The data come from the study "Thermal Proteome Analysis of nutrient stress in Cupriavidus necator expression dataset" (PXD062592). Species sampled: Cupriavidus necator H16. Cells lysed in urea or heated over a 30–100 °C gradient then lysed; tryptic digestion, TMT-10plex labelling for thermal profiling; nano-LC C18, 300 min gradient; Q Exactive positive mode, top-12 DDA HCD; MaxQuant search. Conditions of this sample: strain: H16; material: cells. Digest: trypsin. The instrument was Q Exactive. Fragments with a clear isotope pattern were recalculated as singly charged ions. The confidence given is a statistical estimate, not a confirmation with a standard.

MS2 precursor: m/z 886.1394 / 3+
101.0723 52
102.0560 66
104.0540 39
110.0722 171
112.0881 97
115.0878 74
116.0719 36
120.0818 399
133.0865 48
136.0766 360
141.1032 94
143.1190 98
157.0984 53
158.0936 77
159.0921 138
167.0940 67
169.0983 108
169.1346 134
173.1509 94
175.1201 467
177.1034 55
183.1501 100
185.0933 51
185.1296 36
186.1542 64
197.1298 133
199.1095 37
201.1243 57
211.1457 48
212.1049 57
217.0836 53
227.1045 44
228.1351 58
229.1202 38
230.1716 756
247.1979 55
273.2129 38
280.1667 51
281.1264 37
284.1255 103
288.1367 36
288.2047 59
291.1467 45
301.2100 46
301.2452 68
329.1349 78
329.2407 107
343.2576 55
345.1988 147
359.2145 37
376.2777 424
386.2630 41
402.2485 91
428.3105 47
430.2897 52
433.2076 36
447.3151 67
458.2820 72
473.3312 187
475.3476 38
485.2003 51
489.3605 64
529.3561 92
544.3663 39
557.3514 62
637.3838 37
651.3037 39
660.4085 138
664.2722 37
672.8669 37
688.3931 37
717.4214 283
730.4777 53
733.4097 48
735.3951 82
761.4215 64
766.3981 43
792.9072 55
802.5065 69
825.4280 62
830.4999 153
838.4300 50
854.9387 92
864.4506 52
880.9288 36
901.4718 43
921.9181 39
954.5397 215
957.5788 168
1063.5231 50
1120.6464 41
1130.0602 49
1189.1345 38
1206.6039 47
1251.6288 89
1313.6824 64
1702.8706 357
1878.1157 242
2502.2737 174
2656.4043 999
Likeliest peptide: [TMT6plex]-DLVMAAIEDRPFDVPAAVDNLR
Match probability: 99%
Theoretical neutral mass: 2655.3893 Da
Error: +2.6 ppm
Matched intensity: 41%
Backbone bonds with an ion: 12 of 21
Species: Cupriavidus necator
Precursor neutral mass: 2655.396 Da
Marked peaks: {"imm(E)": 102.0560, "imm(M)": 104.0540, "imm(R-NH3)": 112.0881, "imm(F)": 120.0818, "y1-NH3": 158.0936, "y1": 175.1201, "cleaved tag": 230.1716, "y2": 288.2047, "b1": 345.1988, "y3": 402.2485, "a2": 430.2897, "b2": 458.2820, "a3": 529.3561, "b3": 557.3514, "b4": 688.3931, "y13 2+": 735.3951, "y14 2+": 792.9072, "b14 2+": 901.4718, "y9": 954.5397, "y12": 1313.6824, "b13": 1702.8706, "precursor": 2656.4043}